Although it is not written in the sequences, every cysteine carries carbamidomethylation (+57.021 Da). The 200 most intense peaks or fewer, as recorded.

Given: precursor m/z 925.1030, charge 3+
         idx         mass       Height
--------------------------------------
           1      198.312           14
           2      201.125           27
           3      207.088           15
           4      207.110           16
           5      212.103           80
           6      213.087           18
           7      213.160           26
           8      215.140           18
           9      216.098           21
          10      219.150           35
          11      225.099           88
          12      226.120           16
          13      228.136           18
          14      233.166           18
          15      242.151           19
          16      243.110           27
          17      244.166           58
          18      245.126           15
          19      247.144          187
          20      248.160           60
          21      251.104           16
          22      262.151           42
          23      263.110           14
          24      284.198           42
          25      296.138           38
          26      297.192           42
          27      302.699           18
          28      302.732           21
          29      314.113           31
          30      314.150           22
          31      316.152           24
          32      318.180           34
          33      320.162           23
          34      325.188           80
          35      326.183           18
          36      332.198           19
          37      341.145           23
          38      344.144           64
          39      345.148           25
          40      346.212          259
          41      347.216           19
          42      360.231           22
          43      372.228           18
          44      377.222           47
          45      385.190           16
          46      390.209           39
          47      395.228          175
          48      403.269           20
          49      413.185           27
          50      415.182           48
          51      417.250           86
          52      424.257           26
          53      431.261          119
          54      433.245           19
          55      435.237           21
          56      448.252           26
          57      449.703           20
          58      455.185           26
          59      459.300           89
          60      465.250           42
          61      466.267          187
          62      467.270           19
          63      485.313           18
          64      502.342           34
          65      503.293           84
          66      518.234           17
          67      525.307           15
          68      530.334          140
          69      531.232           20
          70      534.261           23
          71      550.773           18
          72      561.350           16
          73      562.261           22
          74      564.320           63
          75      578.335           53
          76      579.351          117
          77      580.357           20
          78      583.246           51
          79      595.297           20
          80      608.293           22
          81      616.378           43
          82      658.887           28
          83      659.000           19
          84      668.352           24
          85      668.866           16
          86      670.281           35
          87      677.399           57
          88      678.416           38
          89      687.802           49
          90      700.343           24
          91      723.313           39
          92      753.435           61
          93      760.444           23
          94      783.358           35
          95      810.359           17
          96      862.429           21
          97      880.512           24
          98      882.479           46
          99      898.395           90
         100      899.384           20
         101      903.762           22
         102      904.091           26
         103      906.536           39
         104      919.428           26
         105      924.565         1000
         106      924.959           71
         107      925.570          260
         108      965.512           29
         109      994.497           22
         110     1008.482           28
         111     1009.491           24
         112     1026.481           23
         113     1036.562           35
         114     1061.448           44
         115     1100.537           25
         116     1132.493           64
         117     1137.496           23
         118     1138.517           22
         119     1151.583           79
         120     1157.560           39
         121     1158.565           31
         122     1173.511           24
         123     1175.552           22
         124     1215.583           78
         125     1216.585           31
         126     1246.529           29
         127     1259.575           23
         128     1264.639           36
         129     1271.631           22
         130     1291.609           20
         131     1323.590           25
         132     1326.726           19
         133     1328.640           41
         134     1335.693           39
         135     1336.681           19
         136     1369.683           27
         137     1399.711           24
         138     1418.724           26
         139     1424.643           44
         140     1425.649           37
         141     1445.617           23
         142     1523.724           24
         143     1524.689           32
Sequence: HSTEQSLDYANQAIDAM[+15.9949]EHILQSR
Confidence: high, 99%
Other possibilities: none close
Molecular formula: C115H181N35O43S; Monoisotopic mass: 2772.2773 Da; Precursor mass error: +3.5 ppm; Backbone bonds with an ion: 19 of 23; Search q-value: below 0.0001; Observed mass: 2772.287 Da
Peak assignments: 898.395 [b8] | 225.099 [b2] | 503.293 [y4] | 1151.583 [y10-CH4SO] | 1215.583 [y10] | 1132.493 [b10] | 753.435 [y6] | 583.246 [b5] | 687.802 [b12²⁺] | 377.222 [y6²⁺] | 882.479 [y7] | 1061.448 [b9] | 616.378 [y5] | 262.151 [y2] | 1328.640 [y11] | 1335.693 [y12-CH4SO] | 390.209 [y3] | 723.313 [b13²⁺] | 670.281 [b6] | 783.358 [b7] | 1216.585 [y10 isotope] | 1246.529 [b11] | 965.512 [y8-CH4SO] | 455.185 [b4] | 904.091 [precursor-CH4SO³⁺ isotope] | 919.428 [precursor-NH3³⁺] | 1100.537 [y9] | 668.352 [y12-CH4SO²⁺] | 1399.711 [y12] | 700.343 [y12²⁺] | 316.152 [internal SLD] | 1445.617 [b13] | 608.293 [y10²⁺] | 903.762 [precursor-CH4SO³⁺] | 449.703 [b8²⁺] | 531.232 [b9²⁺] | 550.773 [y9²⁺] | 245.126 [y2-NH3] | 207.088 [b2-H2O]

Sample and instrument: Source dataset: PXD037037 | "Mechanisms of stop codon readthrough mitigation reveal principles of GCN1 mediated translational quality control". The study covers Caenorhabditis elegans and Homo sapiens. The proteins had been digested by trypsin. Spectra were recorded on Q Exactive HF using HCD fragmentation.